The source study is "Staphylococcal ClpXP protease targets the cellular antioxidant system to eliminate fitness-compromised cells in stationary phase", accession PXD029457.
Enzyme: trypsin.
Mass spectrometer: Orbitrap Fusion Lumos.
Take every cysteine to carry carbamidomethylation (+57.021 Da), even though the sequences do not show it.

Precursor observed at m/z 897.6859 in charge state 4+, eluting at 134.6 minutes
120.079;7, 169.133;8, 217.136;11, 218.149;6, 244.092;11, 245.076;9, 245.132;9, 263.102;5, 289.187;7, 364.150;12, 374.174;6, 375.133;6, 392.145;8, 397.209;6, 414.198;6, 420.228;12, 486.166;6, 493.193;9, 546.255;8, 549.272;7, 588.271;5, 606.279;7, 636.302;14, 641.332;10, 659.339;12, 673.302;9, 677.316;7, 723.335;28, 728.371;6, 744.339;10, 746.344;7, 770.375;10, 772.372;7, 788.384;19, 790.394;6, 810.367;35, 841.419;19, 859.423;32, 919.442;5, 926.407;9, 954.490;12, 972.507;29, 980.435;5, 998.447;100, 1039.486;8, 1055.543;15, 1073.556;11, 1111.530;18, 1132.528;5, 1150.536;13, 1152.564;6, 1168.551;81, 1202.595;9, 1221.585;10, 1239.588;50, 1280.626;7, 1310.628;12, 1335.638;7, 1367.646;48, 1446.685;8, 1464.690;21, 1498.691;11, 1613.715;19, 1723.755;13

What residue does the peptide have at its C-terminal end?
Lysine, written K.

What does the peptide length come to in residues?
35 residues long.

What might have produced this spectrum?
1. LMEATLEAITFDELVGIQDMGAAGLTSSSSEMAAK, probability 99%

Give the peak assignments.
imm F = 120.079; a_2+ = 217.136; y_2+ = 218.149; int(QD) = 244.092; int(DE) = 245.076; b_2+ = 245.132; int(FD) = 263.102; y_3+ = 289.187; int(TFD) = 364.150; b_3+ = 374.174; int(QDM) = 375.133; int(FDE) = 392.145; int(GIQD) = 414.198; y_4+ = 420.228; int(TFDE) = 493.193; b_5+ = 546.255; y_5+ = 549.272; y_6+ = 636.302; b_6-H2O+ = 641.332; b_6+ = 659.339; y_7+ = 723.335; b_7-H2O+ = 770.375; b_7+ = 788.384; y_8+ = 810.367; b_8-H2O+ = 841.419; b_8+ = 859.423; b_9-H2O+ = 954.490; b_9+ = 972.507; y_10-H2O+ = 980.435; y_10+ = 998.447; b_10-H2O+ = 1055.543; b_10+ = 1073.556; y_11+ = 1111.530; y_12-H2O+ = 1150.536; y_12+ = 1168.551; y_13-H2O+ = 1221.585; y_13+ = 1239.588; y_14+ = 1310.628; b_12+ = 1335.638; y_15+ = 1367.646; b_13-H2O+ = 1446.685; b_13+ = 1464.690; y_16+ = 1498.691; y_17+ = 1613.715; y_18-H2O+ = 1723.755

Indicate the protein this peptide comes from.
Phosphoribosylformylglycinamidine synthase subunit PurL (purL, P65900), residues 255 to 289.

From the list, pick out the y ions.
y2, y3, y4, y5, y6, y7, y8, y10, y11, y12, y13, y14, y15, y16 and y17.

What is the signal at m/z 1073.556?
m/z 1073.556 is assigned as b_10+, that is, the first 10 residues (LMEATLEAIT), charge 1+.